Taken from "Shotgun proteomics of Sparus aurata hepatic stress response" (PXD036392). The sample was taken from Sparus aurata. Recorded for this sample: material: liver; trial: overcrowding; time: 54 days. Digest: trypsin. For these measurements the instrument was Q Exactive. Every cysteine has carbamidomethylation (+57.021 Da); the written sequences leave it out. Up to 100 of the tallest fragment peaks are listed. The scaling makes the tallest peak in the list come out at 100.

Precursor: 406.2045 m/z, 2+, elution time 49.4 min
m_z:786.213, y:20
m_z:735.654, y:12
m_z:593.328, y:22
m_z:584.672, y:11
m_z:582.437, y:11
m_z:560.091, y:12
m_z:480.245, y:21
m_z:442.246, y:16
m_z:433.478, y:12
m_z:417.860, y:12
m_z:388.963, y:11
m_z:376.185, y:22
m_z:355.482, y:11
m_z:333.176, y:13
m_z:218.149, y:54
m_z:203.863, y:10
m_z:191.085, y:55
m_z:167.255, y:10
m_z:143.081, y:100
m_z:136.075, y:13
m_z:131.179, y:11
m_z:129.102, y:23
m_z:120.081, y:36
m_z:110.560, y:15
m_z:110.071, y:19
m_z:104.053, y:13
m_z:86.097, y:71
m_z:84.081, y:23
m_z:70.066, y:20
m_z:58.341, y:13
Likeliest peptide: SMIFDAK
Probability correct: 99%
Molecular formula: C36H58N8O11S
Calculated mass: 810.3946 Da
Mass error: -0.2 ppm
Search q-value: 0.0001
Measured neutral mass: 810.394 Da
Order not fixed by the main ion series: S1-M2, A6-K7
Fragment annotation: immonium K-NH3 84.081, immonium L/I 86.097, immonium M 104.053, immonium F 120.081, y1-H2O 129.102, a2 191.085, y2 218.149, y3 333.176, internal IFD 376.185, y4 480.245, y5 593.328